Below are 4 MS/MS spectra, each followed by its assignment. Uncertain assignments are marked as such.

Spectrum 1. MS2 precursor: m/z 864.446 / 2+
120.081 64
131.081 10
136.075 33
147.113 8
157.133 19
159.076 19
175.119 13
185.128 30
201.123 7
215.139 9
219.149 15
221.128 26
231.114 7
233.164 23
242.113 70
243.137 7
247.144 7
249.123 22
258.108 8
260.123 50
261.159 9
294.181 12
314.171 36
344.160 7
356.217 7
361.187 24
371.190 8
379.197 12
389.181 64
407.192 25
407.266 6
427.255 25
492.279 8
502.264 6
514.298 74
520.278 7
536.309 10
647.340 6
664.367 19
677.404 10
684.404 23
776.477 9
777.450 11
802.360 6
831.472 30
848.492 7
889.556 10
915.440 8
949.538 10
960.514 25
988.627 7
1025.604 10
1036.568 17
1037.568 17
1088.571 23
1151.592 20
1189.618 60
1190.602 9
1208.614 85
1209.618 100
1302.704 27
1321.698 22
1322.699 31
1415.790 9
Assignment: SATFIGN(+0.98)STAIQELFK
Confidence: almost certain
Bond coverage: 14 of 15 | Observed mass: 1726.877 Da | Residues whose order the peaks leave open: S1-A2
Ion assignments: 120.08 (imm. F), 131.08 (a2), 147.11 (y1), 159.08 (b2), 221.13 (internal-TF-CO), 231.11 (internal-TF-H2O), 233.16 (internal-FI-CO), 242.11 (b3-H2O), 249.12 (internal-TF), 258.11 (internal-QE), 260.12 (b3), 261.16 (internal-FI), 294.18 (y2), 371.19 (internal-IQE), 379.20 (a4), 389.18 (b4-H2O), 407.19 (b4), 407.27 (y3), 492.28 (a5), 502.26 (b5-H2O), 520.28 (b5), 536.31 (y4), 647.34 (y5-NH3), 664.37 (y5), 777.45 (y6), 848.49 (y7), 949.54 (y8), 1036.57 (y9), 1037.57 (y9 isotope), 1151.59 (y10), 1190.60 (y11-H2O), 1208.61 (y11), 1209.62 (y11 isotope), 1321.70 (y12), 1322.70 (y12 isotope)
Further peaks fit a co-eluting peptide: ALELLTQEFGIPIER (2+), giving 175.12 (y1), 185.13 (b2), 314.17 (b3), 427.26 (b4), 514.30 (y4), 684.40 (y6), 831.47 (y7), 960.51 (y8), 1088.57 (y9), 1189.62 (y10), 1302.70 (y11), 1415.79 (y12)

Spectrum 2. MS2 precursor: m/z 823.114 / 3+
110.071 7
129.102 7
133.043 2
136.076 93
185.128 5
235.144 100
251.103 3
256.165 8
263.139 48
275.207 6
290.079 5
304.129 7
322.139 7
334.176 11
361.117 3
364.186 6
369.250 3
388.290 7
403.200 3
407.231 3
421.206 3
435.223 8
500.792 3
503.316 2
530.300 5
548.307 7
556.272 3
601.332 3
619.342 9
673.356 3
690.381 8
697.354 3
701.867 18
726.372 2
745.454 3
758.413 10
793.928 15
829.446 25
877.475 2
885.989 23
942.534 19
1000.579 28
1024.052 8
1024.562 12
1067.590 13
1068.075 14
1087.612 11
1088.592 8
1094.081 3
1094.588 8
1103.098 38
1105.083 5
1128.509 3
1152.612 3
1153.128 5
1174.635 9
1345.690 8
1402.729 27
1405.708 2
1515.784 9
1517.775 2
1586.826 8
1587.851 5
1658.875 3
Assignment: YVASYLLAALGGN(+0.98)SSPSAKDIKKI
Confidence: highly likely
Bond coverage: 12 of 23 | Observed mass: 2466.320 Da | Residues whose order the peaks leave open: G12-I21, K22-I24
Ion assignments: 136.08 (imm. Y), 185.13 (internal-LA), 235.14 (a2), 256.17 (internal-LAA), 263.14 (b2), 322.14 (internal-ASY), 334.18 (b3), 364.19 (internal-SYL), 388.29 (y3), 403.20 (b4-H2O), 421.21 (b4), 435.22 (internal-ASYL), 673.36 (y13++), 697.35 (b6), 701.87 (y14++), 758.41 (y15++), 793.93 (y16++), 829.45 (y17++), 877.48 (y18-NH3++), 885.99 (y18++), 942.53 (y19++), 1024.05 (y20++), 1024.56 (y20++ isotope), 1067.59 (y21++), 1094.08 (y22-H2O++), 1094.59 (y22-NH3++), 1103.10 (y22++), 1152.61 (y23++), 1402.73 (y14)

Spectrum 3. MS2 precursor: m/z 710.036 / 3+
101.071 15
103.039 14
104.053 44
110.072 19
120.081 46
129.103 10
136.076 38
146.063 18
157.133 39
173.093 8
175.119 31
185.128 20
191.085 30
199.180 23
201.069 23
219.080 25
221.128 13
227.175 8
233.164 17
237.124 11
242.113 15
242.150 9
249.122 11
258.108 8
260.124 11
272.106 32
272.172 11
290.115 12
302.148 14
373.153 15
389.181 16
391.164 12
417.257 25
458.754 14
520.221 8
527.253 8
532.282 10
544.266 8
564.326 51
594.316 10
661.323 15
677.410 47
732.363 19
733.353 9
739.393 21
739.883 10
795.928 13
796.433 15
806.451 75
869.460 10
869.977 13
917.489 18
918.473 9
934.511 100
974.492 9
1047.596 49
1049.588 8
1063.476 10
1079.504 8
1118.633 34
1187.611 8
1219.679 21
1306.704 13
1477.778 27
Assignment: MSATFIGNSTAIQ(+0.98)ELFKRI
Confidence: about even
Observed mass: 2127.086 Da
Ion assignments: 104.05 (imm. M), 120.08 (imm. F), 191.09 (a2), 201.07 (b2-H2O), 219.08 (b2), 242.11 (internal-SAT-H2O), 260.12 (internal-SAT), 272.11 (b3-H2O), 290.12 (b3), 373.15 (b4-H2O), 391.16 (b4), 458.75 (y7-H2O++), 520.22 (b5-H2O), 739.39 (y13++), 795.93 (y14++), 796.43 (y14++ isotope), 869.46 (y15++), 917.49 (y7-NH3), 1047.60 (y8), 1063.48 (b11-H2O), 1118.63 (y9), 1219.68 (y10), 1306.70 (y11), 1477.78 (y13)

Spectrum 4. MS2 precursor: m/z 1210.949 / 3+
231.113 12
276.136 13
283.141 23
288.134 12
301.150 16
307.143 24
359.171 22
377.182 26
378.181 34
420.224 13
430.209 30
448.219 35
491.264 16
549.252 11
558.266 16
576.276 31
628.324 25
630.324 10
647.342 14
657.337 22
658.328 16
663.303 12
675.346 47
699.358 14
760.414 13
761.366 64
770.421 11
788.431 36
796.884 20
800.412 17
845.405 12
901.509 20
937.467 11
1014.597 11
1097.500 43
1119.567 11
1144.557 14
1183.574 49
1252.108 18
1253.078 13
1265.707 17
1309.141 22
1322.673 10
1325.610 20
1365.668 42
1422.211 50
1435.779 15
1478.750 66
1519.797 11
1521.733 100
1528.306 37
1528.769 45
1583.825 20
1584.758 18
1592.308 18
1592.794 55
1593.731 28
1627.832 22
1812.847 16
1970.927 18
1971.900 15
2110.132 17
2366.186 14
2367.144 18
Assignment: AGFTAQVIILNHPGQISAGYAPVLDC(+57.02)HTAHIAC(+57.02)K
Confidence: almost certain
Bond coverage: 23 of 33 | Observed mass: 3629.825 Da | Residues whose order the peaks leave open: A1-F3, P13-I16, S17-A18, G19-Y20, P22-V23, L24-D25, C33-K34
Ion assignments: 276.14 (b3), 283.14 (internal-PGQ), 301.15 (internal-TAQ), 307.14 (y2), 359.17 (b4-H2O), 377.18 (b4), 378.18 (y3), 420.22 (a5), 430.21 (b5-H2O), 448.22 (b5), 491.26 (y4), 549.25 (y9++), 558.27 (b6-H2O), 576.28 (b6), 628.32 (y5), 657.34 (b7-H2O), 658.33 (b7-NH3), 663.30 (y11++), 675.35 (b7), 699.36 (y6), 761.37 (y13++), 770.42 (b8-H2O), 788.43 (b8), 796.88 (y14++), 800.41 (y7), 901.51 (b9), 937.47 (y8), 1014.60 (b10), 1097.50 (y9), 1183.57 (y22++), 1252.11 (y23++), 1265.71 (b12), 1325.61 (y11), 1365.67 (y25++), 1422.21 (y26++), 1478.75 (y27++), 1521.73 (y13), 1592.31 (y29++), 1627.83 (y30++), 1812.85 (y16), 1970.93 (y18), 2110.13 (b21)

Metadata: The sample is from Homo sapiens. Fragmentation mode: HCD.